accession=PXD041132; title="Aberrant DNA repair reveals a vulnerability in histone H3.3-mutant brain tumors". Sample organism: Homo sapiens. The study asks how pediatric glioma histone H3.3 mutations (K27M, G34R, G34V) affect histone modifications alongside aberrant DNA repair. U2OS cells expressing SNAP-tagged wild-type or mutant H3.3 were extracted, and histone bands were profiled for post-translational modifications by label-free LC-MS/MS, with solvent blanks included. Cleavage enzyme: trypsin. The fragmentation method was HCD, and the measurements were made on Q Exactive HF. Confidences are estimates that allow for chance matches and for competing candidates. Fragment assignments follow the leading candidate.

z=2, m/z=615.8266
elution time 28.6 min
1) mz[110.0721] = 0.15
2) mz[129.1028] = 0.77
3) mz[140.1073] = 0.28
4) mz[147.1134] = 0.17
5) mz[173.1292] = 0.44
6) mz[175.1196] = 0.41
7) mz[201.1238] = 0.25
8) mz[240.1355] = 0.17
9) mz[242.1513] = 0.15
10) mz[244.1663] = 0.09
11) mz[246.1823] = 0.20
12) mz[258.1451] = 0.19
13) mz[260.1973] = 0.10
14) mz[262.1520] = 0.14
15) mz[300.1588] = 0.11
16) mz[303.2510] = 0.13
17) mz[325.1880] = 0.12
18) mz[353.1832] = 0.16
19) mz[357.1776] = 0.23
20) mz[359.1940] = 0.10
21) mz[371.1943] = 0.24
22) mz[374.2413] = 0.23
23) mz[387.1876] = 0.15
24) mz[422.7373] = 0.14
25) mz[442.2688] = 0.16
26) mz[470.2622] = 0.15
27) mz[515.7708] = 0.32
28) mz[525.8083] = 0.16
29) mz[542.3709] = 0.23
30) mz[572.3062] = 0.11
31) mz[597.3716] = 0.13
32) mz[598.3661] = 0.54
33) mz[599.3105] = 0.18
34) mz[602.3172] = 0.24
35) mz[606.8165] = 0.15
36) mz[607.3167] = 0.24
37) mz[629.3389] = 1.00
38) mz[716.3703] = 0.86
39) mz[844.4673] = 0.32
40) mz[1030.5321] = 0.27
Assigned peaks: 173.1292 a(2) | 175.1196 y(1) | 201.1238 b(2) | 240.1355 b(3)-H2O | 258.1451 b(3) | 300.1588 internal LGE | 359.1940 a(4) | 387.1876 b(4) | 422.7373 y(9)^2 | 515.7708 y(11)^2 | 572.3062 y(12)^2 | 602.3172 b(6) | 606.8165 precursor-H2O^2 | 607.3167 precursor-NH3^2 | 629.3389 y(7) | 716.3703 y(8) | 844.4673 y(9) | 1030.5321 y(11)
Proposed sequence: SLGEKSPAASGAR (99%)
Chemical formula: C50H87N17O19 | Calculated monoisotopic mass: 1229.6364 Da | Share of listed intensity explained: 54% | Observed mass: 1229.639 Da | Order not shown by the fragments: P7-A12